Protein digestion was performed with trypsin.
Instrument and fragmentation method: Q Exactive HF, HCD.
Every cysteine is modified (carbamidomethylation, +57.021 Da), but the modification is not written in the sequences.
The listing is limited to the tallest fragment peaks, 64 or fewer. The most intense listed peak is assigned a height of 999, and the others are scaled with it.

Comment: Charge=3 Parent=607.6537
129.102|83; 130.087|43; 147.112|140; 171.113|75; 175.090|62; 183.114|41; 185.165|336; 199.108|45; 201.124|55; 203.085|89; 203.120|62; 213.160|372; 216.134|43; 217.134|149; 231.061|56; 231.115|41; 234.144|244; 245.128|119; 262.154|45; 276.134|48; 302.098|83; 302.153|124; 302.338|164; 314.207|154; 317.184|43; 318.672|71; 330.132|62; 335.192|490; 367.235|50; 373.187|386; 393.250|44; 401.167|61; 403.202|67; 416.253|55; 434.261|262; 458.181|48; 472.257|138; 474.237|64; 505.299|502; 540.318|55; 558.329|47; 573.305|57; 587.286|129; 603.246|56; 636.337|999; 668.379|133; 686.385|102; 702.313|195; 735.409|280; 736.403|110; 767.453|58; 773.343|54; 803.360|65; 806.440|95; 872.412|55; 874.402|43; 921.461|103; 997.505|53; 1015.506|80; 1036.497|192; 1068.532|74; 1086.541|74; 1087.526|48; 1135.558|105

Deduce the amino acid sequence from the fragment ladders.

The precursor has m/z 607.6537 and charge 3+, which gives a neutral mass of 1819.939 Da.

From the C-terminus, the y series, with water plus one proton (19.018) as its origin:
y1 147.112: +128.094 = K
y2 234.144: +87.032 = S
y3 335.192: +101.048 = T
y4 434.261: +99.069 = V
y5 505.299: +71.038 = A
y6 636.337: +131.038 = M
y7 735.409: +99.072 = V
y8 806.440: +71.031 = A
y9 921.461: +115.021 = D
y10 1036.497: +115.036 = D
y11 1135.558: +99.061 = V
The last y ion falls 685.39 short of MH+, which corresponds to unidentified residues

Reading the b ions from the N-terminus, with a proton (1.007) as the start:
b2 213.160: +212.153 = tentatively L/I + V, order unknown
b3 314.207: +101.047 = T
b5 558.329: +244.122 = tentatively F + P, or L/I + M, order unknown
b6 686.385: +128.056 = Q
b? 1015.506: +329.121 = unidentified residues
b? 1086.541: +71.035 = A

From these steps alone: {212.153}T{244.122}QVDDAVMAVTSK.

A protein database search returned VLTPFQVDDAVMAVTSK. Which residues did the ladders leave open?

212.153 Da is VL, whose residues add up to 212.152.
244.122 Da is PF, whose residues add up to 244.121.
The peptide's calculated mass is 1819.939 Da.

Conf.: firm
Annotated peaks:
y6	636.34
y5	505.30
y3	335.19
internal PFQ	373.19
b2	213.16
a2	185.17
y7	735.41
y4	434.26
y2	234.14
y10	1036.50
b3	314.21
internal PF-CO	217.13
y1	147.11
internal PFQV	472.26
b6-H2O	668.38
internal AVM	302.15
internal PF	245.13
y11	1135.56
y9	921.46
b6	686.39
y8	806.44
internal MA	203.09
internal DDA	302.10
y1-H2O	129.10
b9	1015.51
internal AV	171.11
b10-H2O	1068.53
b10	1086.54
y6^2+	318.67
internal MAVT	403.20
internal TPFQ	474.24
internal VDD	330.13
internal MA-CO	175.09
internal VM-CO	203.12
internal VDDA	401.17
b7-H2O	767.45
internal DD	231.06
internal VT	201.12
b5-H2O	540.32
y4-H2O	416.25
b9-H2O	997.51
internal FQ	276.13
b5	558.33
internal TP	199.11
b4-H2O	393.25
y2-H2O	216.13
y1-NH3	130.09
y3-H2O	317.18
internal VM	231.12
internal VT-H2O	183.11